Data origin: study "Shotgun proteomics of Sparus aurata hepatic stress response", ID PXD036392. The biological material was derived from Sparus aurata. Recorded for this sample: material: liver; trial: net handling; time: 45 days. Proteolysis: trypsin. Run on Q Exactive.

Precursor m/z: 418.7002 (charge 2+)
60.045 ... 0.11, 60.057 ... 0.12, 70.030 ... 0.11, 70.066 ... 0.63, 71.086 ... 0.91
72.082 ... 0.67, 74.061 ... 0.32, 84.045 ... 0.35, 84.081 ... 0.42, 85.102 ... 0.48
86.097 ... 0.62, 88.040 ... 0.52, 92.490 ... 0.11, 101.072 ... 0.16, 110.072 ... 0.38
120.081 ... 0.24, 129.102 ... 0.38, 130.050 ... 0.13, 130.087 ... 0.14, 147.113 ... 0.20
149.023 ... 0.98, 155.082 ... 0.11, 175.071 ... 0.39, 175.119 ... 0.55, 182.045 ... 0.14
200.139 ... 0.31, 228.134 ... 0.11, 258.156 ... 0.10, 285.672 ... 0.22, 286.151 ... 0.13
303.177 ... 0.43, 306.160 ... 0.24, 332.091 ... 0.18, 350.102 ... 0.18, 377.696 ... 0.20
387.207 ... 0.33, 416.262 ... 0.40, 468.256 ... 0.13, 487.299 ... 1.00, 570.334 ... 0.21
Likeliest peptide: DSM[Oxidation]ALQR
ID confidence: probable
Lower-ranked matches: nothing close
Modifications: oxidation on M3; Precursor mass error: +0.1 ppm; Bond coverage: 4 of 6; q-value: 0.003; Residues the ladder does not order: D1-M3
Fragment annotation: S immonium = 60.045, Q-NH3 immonium = 84.045, L/I immonium = 86.097, a_1 = 88.040, Q immonium = 101.072, a_2 = 175.071, y_1 = 175.119, y_2-NH3 = 286.151, y_2 = 303.177, b_3-H2O = 332.091, b_3 = 350.102, y_3 = 416.262, y_4 = 487.299, y_5-CH4SO = 570.334